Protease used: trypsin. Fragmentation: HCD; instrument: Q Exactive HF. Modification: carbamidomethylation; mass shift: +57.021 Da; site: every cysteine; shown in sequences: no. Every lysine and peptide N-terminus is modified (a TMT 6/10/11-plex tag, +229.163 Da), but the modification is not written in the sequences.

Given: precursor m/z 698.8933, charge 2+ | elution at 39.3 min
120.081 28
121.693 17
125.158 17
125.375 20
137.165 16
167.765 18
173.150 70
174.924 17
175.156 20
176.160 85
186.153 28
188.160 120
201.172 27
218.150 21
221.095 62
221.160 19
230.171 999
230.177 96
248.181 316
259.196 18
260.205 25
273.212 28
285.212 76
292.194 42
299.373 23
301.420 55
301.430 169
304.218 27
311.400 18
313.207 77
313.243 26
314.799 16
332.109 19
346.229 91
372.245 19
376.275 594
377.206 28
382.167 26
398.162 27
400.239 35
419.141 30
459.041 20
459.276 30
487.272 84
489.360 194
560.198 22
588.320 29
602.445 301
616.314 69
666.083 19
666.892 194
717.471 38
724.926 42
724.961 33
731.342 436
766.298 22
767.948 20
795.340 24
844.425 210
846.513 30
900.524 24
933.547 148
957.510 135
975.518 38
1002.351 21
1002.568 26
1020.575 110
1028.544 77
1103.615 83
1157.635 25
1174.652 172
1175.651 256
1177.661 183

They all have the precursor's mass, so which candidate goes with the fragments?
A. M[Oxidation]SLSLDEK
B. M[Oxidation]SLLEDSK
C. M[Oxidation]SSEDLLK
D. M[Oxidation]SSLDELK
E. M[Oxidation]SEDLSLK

Answer: C

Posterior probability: 0.99
Explained peaks: whole tag (230.171); internal SED (332.109); y1 (376.275); b1 (377.206); b2-CH4SO (400.239); internal SSED (419.141); b3-CH4SO (487.272); y2 (489.360); y3 (602.445); b4-CH4SO (616.314); prec-CH4SO^2+ (666.892); y4 (717.471); b5-CH4SO (731.342); b5 (795.340); b6-CH4SO (844.425); y5 (846.513); y6 (933.547); b7-CH4SO (957.510); y7-H2O (1002.568); y7 (1020.575)